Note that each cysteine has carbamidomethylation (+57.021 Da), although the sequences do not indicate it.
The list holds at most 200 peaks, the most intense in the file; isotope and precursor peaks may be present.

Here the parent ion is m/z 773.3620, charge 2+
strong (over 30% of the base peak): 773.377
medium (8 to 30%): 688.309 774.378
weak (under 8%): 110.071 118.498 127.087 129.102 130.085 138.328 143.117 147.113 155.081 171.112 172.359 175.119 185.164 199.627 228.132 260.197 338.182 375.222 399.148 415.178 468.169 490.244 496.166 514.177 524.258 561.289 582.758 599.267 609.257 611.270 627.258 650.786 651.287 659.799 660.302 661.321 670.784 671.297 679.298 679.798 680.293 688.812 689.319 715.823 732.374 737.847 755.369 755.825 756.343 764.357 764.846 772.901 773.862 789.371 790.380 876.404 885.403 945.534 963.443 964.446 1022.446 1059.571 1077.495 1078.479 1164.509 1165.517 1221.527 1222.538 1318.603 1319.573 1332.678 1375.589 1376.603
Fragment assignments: y1 = 175.119, y2 = 338.182, y3 = 524.258, y4 = 661.321, y6 = 789.371, y7 = 876.404, y8 = 963.443, y9 = 1077.495, y10 = 1164.509, y10++ = 582.758, y11 = 1221.527, y11++ = 611.270, y12 = 1318.603, y12++ = 659.799, y13 = 1375.589, y13++ = 688.309, y14++ = 737.847, b2 = 171.112, b3 = 228.132, b11 = 885.403, b12 = 1022.446, y12-H2O++ = 650.786, y12-NH3++ = 651.287, y13-H2O++ = 679.298, y13-NH3++ = 679.798, a2 = 143.117, precursor-H2O++ = 764.357, precursor-NH3++ = 764.846, internal-GP-CO = 127.087, internal-GP = 155.081, imm. H = 110.071, y12++ isotope = 660.302, y13-NH3++ isotope = 680.293, y13++ isotope = 688.812, y13++ 2nd isotope = 689.319, y6 isotope = 790.380, y8 isotope = 964.446, y10 isotope = 1165.517, y11 isotope = 1222.538, y13 isotope = 1376.603
Rank 1: AVGPGSNSSGAHWYR
ID confidence: 0.99
Modifications: none
Theoretical neutral mass: 1544.7120 Da
Share of listed intensity explained: 32%
Backbone bonds with an ion: 13 of 14
Observed mass: 1544.709 Da

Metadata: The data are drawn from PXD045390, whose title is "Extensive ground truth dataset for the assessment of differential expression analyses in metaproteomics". Protease for the digest: trypsin. Fragment spectra were generated by HCD and measured on Orbitrap Exploris 480.